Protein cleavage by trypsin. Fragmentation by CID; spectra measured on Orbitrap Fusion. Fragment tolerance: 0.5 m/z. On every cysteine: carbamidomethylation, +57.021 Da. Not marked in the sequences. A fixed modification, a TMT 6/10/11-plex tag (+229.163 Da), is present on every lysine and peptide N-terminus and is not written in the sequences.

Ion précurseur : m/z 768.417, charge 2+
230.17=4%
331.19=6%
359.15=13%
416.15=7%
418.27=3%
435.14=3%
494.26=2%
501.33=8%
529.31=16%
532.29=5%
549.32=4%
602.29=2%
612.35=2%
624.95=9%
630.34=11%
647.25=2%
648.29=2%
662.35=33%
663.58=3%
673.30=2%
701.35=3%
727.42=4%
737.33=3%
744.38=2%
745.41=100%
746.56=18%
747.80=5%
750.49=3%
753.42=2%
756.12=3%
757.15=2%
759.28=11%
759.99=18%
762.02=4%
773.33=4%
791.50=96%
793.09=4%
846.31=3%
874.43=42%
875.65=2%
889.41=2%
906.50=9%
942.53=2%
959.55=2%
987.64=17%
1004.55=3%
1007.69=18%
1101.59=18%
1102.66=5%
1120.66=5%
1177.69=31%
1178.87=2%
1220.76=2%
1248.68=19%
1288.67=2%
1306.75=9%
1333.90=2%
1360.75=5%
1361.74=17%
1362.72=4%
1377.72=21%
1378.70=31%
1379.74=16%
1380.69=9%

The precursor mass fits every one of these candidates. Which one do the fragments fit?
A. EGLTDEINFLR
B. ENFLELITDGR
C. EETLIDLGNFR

Option A. Count of matched b and y ions: 18 for A, 4 for B and 3 for C.

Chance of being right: 0.99
Peak assignments: {"745.41": "b5", "791.50": "y6", "874.43": "b6", "662.35": "y5", "1177.69": "y10", "1248.68": "b9", "1101.59": "b8", "746.56": "b5 iso1", "1007.69": "y8", "987.64": "b7", "1361.74": "b10", "529.31": "b3", "359.15": "b1", "630.34": "b4", "759.28": "parent-H2O(2+)", "906.50": "y7", "501.33": "a3", "416.15": "b2", "331.19": "a1", "1120.66": "y9", "532.29": "y4-NH3", "549.32": "y4", "727.42": "b5-H2O", "1362.72": "b10 iso1", "418.27": "y3-NH3", "1178.87": "y10 iso1", "612.35": "b4-H2O"}